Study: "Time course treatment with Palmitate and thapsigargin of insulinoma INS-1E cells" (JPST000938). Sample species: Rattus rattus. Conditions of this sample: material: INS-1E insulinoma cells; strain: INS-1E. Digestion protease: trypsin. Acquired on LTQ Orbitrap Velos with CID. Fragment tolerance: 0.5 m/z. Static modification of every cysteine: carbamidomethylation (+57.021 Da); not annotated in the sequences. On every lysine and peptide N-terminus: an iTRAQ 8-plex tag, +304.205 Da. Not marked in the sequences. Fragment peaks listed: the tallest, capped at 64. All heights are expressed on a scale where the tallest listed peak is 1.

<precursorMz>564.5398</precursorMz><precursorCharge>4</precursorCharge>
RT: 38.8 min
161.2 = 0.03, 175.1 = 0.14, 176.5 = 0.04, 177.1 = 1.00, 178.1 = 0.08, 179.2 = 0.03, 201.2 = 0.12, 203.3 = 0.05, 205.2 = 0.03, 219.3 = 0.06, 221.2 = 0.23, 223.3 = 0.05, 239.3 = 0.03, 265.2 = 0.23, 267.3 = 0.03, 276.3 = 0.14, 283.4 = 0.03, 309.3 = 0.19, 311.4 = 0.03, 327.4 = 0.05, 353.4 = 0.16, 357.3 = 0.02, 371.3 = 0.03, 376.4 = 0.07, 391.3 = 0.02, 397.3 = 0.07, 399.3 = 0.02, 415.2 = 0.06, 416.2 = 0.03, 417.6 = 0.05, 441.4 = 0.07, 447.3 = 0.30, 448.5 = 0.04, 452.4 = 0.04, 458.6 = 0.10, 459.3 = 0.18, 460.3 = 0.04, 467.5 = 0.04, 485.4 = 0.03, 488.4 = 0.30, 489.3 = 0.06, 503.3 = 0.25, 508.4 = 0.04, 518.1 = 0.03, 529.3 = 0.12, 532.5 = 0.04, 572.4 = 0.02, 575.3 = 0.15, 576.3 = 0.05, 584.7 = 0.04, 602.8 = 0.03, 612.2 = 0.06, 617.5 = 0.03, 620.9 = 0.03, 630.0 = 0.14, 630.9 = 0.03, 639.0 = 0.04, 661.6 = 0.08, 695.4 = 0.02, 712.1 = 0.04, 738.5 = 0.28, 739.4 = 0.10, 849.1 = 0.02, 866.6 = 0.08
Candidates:
1. AAIGDTTVQDIQYSPDTR, probability 0.99
PTMs: only the fixed ones
Elemental formula: C89[13C]7H155N26[15N]O35
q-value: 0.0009
Labelled peaks:
| m/z | ion |
|---|---|
| 175.1 | y1 |
| 276.3 | y2 |
| 391.3 | y3 |
| 488.4 | y4 |
| 575.3 | y5 |
| 738.5 | y6 |
| 866.6 | y7 |
| 661.6 | y11 2+ |
| 712.1 | y12 2+ |
| 376.4 | b1 |
| 447.3 | b2 |
| 617.5 | b4 |
| 309.3 | b4 2+ |
| 639.0 | b10 2+ |
| 630.0 | b10-H2O 2+ |
| 532.5 | a3 |
| 448.5 | b2 isotope |
| 489.3 | y4 isotope |
| 576.3 | y5 isotope |
| 739.4 | y6 isotope |